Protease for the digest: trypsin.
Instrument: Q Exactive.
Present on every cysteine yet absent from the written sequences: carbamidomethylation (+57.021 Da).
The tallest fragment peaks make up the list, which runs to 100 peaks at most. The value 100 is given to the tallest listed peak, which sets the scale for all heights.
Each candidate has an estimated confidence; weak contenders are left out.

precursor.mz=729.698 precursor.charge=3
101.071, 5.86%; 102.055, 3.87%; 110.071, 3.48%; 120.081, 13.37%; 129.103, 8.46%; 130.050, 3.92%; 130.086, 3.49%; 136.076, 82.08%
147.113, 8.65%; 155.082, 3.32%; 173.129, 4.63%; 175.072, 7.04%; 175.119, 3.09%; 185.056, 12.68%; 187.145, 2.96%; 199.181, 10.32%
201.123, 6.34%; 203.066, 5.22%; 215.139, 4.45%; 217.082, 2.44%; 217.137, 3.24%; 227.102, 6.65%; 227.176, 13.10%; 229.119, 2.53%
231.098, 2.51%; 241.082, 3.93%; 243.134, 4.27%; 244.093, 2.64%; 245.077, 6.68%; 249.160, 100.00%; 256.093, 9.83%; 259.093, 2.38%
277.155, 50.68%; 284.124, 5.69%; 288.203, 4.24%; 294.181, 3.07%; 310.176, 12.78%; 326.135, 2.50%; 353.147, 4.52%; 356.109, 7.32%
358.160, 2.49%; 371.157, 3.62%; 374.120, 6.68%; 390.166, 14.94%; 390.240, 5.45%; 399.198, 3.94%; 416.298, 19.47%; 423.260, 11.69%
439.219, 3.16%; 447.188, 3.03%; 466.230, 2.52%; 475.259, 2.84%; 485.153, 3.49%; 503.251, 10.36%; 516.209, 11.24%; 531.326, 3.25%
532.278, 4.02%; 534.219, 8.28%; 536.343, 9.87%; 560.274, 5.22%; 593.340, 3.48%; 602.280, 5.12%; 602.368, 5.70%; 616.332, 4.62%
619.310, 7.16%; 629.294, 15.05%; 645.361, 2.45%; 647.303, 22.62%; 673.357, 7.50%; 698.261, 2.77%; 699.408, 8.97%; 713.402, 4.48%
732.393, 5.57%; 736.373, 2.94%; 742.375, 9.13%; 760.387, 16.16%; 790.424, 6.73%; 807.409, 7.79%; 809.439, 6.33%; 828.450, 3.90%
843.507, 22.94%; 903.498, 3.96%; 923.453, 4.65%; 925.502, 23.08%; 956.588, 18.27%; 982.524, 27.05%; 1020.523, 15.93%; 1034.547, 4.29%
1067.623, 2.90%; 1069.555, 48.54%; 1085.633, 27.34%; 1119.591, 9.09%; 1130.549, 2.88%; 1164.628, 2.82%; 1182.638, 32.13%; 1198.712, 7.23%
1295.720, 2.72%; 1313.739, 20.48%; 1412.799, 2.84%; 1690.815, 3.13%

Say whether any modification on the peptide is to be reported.
No modification to report.

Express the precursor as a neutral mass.
It comes to 2186.072 Da, via (m/z − 1.00728) × 3.

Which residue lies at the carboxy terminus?
Lysine [K].

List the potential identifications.
  DSAQDEEVDIELIQADLRK (0.99)

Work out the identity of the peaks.
1085.633 -> y(9), 843.507 -> y(7), 1313.739 -> y(11), 416.298 -> y(3), 956.588 -> y(8), 185.056 -> b(2)-H2O, 256.093 -> b(3)-H2O, 147.113 -> y(1), 129.103 -> y(1)-H2O, 1198.712 -> y(10), 175.072 -> a(2), 101.071 -> immonium Q, 602.368 -> y(5), 203.066 -> b(2), 713.402 -> y(6)-NH3, 102.055 -> immonium E, 130.086 -> y(1)-NH3, 531.326 -> y(4), 1067.623 -> y(9)-H2O, 1412.799 -> y(12), 1295.720 -> y(11)-H2O
Probable second peptide in the scan: YLLSGPEYLIYK, 2+, precursor 729.90. Ions: 277.155 -> b(2), 310.176 -> y(2), 390.240 -> b(3), 423.260 -> y(3), 536.343 -> y(4), 699.408 -> y(5), 760.387 -> b(7), 828.450 -> y(6), 923.453 -> b(8), 925.502 -> y(7), 982.524 -> y(8), 1069.555 -> y(9), 1182.638 -> y(10)